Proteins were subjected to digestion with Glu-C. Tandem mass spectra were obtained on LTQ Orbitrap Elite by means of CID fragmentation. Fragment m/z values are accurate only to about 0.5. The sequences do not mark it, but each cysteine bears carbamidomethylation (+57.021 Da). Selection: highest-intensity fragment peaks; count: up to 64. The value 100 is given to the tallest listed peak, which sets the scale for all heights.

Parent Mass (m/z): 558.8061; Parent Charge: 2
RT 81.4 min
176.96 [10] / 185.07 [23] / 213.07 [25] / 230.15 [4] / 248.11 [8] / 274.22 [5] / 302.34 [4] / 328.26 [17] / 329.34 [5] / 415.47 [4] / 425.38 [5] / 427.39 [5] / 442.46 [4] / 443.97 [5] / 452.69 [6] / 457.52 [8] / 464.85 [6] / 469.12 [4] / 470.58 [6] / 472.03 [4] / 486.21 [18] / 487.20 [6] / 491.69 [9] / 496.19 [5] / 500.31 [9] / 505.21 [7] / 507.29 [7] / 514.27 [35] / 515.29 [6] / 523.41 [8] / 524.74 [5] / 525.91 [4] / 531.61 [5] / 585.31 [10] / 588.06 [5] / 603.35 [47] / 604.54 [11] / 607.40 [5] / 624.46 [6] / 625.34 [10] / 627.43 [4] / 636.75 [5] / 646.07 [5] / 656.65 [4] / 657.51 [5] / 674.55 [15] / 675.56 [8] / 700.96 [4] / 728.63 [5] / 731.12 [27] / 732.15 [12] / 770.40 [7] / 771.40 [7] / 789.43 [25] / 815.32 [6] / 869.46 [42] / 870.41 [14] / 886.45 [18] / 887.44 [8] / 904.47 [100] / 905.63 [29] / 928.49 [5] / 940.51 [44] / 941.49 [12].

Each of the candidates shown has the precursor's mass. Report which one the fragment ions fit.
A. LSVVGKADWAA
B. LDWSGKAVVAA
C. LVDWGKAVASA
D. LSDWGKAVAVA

C - LVDWGKAVASA. Number of matched b and y ions: 3 for A, 2 for B, 14 for C and 3 for D.

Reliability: confident
Peak assignments: 176.96 (y2), 248.11 (y3), 603.35 (y7), 789.43 (y8), 904.47 (y9), 452.69 (y9++), 213.07 (b2), 328.26 (b3), 514.27 (b4), 770.40 (b7), 869.46 (b8), 940.51 (b9), 230.15 (y3-H2O), 585.31 (y7-H2O), 771.40 (y8-H2O), 886.45 (y9-H2O), 496.19 (b4-H2O), 185.07 (a2), 486.21 (a4), 515.29 (b4 13C), 604.54 (y7 13C), 870.41 (b8 13C), 905.63 (y9 13C), 941.49 (b9 13C)